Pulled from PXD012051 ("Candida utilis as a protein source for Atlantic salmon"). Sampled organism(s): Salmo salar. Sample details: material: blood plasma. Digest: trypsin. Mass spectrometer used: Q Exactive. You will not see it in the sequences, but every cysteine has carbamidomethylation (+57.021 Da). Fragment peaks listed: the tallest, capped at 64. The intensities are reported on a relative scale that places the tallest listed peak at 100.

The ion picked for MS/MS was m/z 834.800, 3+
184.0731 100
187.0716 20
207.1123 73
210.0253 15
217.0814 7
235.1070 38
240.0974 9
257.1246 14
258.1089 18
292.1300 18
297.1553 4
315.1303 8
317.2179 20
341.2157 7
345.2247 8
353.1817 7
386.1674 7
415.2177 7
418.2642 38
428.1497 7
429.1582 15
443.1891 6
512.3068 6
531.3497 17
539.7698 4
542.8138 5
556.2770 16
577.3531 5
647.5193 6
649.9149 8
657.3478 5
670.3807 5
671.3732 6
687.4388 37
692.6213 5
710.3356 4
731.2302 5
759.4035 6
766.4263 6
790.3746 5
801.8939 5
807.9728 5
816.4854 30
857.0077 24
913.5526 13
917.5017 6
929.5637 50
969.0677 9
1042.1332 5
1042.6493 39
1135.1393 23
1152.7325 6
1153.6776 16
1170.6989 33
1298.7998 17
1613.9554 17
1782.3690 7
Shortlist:
  YAGEQQIVSEVKQIIEGVITGLK 99%
Chemical formula: C112H188N28O36 | Theoretical neutral mass: 2501.3741 Da | Explained intensity: 68% | Bond coverage: 14 of 22 | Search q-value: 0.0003 | Organism: Salmo salar | Neutral mass: 2501.378 Da | Order not shown by the fragments: Y1-A2, E4-Q6, S9-V11, G17-V18, G21-K23
Peaks accounted for: 187.07 int GE, 207.11 a2, 217.08 int SE, 235.11 b2, 240.10 int EQ-H2O, 257.12 int QQ, 258.11 int EQ, 292.13 b3, 315.13 int GEQ, 317.22 y3, 341.22 int QIV, 386.17 int EQQ, 415.22 int VSEV, 418.26 y4, 443.19 int GEQQ, 531.35 y5, 577.35 y11-NH3^2, 649.91 y12^2, 687.44 y7, 790.37 b7, 816.49 y8, 857.01 y16^2, 913.55 y17^2, 929.56 y9, 969.07 y18-NH3^2, 1042.65 y10, 1153.68 y11-NH3, 1170.70 y11, 1298.80 y12, 1613.96 y15